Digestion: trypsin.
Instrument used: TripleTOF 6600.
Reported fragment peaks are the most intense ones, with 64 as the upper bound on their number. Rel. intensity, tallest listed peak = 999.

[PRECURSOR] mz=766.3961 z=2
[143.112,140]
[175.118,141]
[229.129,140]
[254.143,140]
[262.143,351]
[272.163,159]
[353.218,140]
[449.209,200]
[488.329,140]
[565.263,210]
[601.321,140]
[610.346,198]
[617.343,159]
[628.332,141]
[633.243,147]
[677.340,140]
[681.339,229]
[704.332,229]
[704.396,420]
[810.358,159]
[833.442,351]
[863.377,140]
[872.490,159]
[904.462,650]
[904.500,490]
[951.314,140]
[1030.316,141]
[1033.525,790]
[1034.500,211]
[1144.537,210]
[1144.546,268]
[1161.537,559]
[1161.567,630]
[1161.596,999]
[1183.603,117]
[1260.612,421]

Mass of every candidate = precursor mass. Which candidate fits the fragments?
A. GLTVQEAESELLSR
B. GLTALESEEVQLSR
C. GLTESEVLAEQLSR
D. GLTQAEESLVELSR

A (GLTVQEAESELLSR). Matched fragment ions of the b and y series: 10 for A, 3 for B, 3 for C and 3 for D.

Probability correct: 0.99
Marked peaks: 175.12 y1, 488.33 y4, 704.40 y6, 833.44 y7, 904.46 y8, 1033.53 y9, 1161.57 y10, 681.34 y12^2, 272.16 b3, 628.33 b6, 1144.55 y10-17, 353.22 b4-18